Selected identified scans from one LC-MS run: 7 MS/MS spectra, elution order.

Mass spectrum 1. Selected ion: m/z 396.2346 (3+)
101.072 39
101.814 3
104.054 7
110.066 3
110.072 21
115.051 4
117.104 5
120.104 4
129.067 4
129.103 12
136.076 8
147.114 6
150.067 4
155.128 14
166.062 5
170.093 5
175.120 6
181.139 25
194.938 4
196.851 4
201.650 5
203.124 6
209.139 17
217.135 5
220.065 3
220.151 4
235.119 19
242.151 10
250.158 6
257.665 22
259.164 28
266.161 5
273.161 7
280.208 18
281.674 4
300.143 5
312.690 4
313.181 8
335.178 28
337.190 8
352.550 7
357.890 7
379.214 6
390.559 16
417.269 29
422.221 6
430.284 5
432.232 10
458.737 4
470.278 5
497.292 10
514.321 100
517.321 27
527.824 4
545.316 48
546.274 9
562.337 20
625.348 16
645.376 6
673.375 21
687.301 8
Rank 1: DGR(+6.02)PLQPHVR(+6.02) - 99%
Modified residues: a heavy SILAC label on R3 and a heavy SILAC label on R10
Matched intensity: 68%
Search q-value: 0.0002
Peak labels: {"y1": 181.139, "y2": 280.208, "y3": 417.269, "y3^2": 209.139, "y4": 514.321, "y4^2": 257.665, "y9^3": 357.890, "b3": 335.178, "b4": 432.232, "b5": 545.316, "b5^2": 273.161, "b6": 673.375, "b6^2": 337.190, "y4-NH3": 497.292, "y5-NH3": 625.348, "y5-NH3^2": 313.181, "y9-NH3^2": 527.824, "a5": 517.321, "a6": 645.376, "precursor-NH3^3": 390.559, "int GR(+6.02)": 220.151, "int PH": 235.119, "int LQ": 242.151, "imm Q": 101.072, "imm H": 110.072}

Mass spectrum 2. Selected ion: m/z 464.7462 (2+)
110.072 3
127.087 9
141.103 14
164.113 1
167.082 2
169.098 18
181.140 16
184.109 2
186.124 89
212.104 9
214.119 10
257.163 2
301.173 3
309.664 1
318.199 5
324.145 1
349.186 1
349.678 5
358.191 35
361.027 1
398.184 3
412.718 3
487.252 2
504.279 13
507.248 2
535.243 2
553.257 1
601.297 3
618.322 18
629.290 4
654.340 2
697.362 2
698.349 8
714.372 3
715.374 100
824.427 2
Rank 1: NVPNWHR(+6.02) - 99%
Modified residues: a heavy SILAC label on R7
Matched intensity: 83%
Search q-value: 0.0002
Peak labels: {"y1": 181.140, "y2": 318.199, "y3": 504.279, "y4": 618.322, "y4^2": 309.664, "y5": 715.374, "y5^2": 358.191, "b2": 214.119, "y1-NH3": 164.113, "y2-NH3": 301.173, "y3-NH3": 487.252, "y4-NH3": 601.297, "y5-NH3": 698.349, "y5-NH3^2": 349.678, "a2": 186.124, "int PN-CO": 184.109, "int PN": 212.104, "int WH": 324.145, "int PNW": 398.184, "int PNWH": 535.243, "imm H": 110.072}

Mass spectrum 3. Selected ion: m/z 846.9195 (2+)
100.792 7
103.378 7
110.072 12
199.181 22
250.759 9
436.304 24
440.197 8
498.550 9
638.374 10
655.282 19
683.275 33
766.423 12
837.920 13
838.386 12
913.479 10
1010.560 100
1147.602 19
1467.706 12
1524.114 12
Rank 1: SGEGSQHPFGAMNIVR(+6.02) - 90%
Modified residues: a heavy SILAC label on R16
Matched intensity: 66%
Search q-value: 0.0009
Peak labels: {"y5": 638.374, "y7": 766.423, "y9": 1010.560, "y10": 1147.602, "b7": 683.275, "a7": 655.282, "precursor-H2O^2": 837.920, "precursor-NH3^2": 838.386, "imm H": 110.072}

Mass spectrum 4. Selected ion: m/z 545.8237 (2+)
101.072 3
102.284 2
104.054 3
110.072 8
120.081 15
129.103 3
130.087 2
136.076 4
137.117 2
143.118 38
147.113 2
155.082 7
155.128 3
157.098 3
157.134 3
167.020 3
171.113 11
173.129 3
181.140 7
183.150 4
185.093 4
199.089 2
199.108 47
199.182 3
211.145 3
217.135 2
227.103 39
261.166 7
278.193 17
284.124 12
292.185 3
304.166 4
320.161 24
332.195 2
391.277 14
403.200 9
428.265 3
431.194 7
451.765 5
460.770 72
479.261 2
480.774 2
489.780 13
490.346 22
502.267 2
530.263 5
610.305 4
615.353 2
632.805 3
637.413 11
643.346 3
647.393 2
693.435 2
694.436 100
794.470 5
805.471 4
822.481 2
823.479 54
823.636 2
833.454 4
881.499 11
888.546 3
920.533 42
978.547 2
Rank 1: AVPEGFVIPR(+6.02) - 99%
Modified residues: a heavy SILAC label on R10
Matched intensity: 77%
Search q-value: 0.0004
Peak labels: {"y1": 181.140, "y2": 278.193, "y3": 391.277, "y4": 490.346, "y5": 637.413, "y6": 694.436, "y7": 823.479, "y8": 920.533, "y8^2": 460.770, "b2": 171.113, "y2-NH3": 261.166, "y7-H2O": 805.471, "y8-H2O^2": 451.765, "a2": 143.118, "int IP-CO": 183.150, "int PE-CO": 199.108, "int IP": 211.145, "int PE": 227.103, "int PEG": 284.124, "int GFV": 304.166, "int PEGF": 431.194, "int PEGFV": 530.263, "int PEGFVI": 643.346, "imm F": 120.081}

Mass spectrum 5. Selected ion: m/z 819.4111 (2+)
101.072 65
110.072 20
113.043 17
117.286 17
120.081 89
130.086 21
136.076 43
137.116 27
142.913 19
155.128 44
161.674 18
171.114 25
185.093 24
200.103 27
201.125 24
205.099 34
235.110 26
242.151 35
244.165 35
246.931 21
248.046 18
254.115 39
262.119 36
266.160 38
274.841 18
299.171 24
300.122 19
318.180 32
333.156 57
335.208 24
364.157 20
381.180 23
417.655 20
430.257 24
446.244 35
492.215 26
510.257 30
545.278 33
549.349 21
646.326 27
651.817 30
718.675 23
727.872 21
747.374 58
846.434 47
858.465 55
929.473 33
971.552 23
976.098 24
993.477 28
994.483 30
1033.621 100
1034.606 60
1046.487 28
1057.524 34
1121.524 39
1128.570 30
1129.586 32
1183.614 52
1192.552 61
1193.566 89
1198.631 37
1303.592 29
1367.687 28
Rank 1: FGIQAQM(+15.99)VTTDFQK(+8.01) - 99%
Modified residues: oxidation on M7 and a heavy SILAC label on K14
Matched intensity: 39%
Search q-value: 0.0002
Peak labels: {"y1": 155.128, "y3": 430.257, "y4": 545.278, "y5": 646.326, "y6": 747.374, "y7": 846.434, "y8": 993.477, "y9": 1121.524, "y10": 1192.552, "b2": 205.099, "b3": 318.180, "b4": 446.244, "y1-H2O": 137.116, "y2-NH3": 266.160, "y8-CH4SO": 929.473, "y10-CH4SO": 1128.570, "y11-NH3": 1303.592, "y11-H2O^2": 651.817, "int GIQ": 299.171, "imm Q": 101.072, "imm F": 120.081, "y8 isotope": 994.483}

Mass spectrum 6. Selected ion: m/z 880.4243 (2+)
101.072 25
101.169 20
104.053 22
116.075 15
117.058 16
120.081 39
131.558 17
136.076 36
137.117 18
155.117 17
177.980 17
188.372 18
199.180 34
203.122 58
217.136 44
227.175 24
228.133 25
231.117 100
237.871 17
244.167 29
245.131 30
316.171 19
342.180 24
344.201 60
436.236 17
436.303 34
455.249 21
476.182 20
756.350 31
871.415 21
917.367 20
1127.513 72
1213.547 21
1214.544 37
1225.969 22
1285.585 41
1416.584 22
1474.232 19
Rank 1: VMLMASPSMEDLYHK(+8.01) - 85%
Modified residues: a heavy SILAC label on K15
Matched intensity: 53%
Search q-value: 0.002
Peak labels: {"y3": 455.249, "y9": 1127.513, "y10": 1214.544, "y11": 1285.585, "b2": 231.117, "b3": 344.201, "y1-H2O": 137.117, "y13-H2O^2": 756.350, "a2": 203.122, "precursor-H2O^2": 871.415, "int ML-CO": 217.136, "int ML": 245.131, "imm M": 104.053, "imm Y": 136.076}

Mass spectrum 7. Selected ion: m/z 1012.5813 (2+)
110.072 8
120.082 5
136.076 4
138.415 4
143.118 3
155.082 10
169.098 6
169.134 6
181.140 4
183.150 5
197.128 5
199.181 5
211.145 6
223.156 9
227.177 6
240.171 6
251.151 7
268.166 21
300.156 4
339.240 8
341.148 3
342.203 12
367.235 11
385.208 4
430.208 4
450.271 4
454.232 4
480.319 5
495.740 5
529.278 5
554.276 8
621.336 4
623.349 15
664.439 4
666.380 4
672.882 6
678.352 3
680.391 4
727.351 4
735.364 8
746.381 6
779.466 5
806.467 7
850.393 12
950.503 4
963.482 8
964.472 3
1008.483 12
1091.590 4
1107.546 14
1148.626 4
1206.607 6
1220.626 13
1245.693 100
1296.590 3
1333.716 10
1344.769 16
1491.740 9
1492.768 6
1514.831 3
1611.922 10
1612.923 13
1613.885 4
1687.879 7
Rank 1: LLDAPGIVPGPNSEVGTILR(+6.02) - 90%
Modified residues: a heavy SILAC label on R20
Matched intensity: 48%
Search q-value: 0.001
Peak labels: {"y1": 181.140, "y6": 664.439, "y11": 1148.626, "y12": 1245.693, "y12^2": 623.349, "y13": 1344.769, "y13^2": 672.882, "y16": 1611.922, "y16^2": 806.467, "b2": 227.177, "b3": 342.203, "b7": 680.391, "b8": 779.466, "a2": 199.181, "int PGI": 268.166, "int LDA": 300.156, "int DAPG": 341.148, "int PGIV": 367.235, "y16 isotope": 1612.923}

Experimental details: Sample: Homo sapiens. Sample details: strain: SNU-16; material: cells; health: stomach cancer; fraction: fraction 6. The peptides result from digestion with trypsin. Spectra were acquired by HCD fragmentation; the instrument was Q Exactive.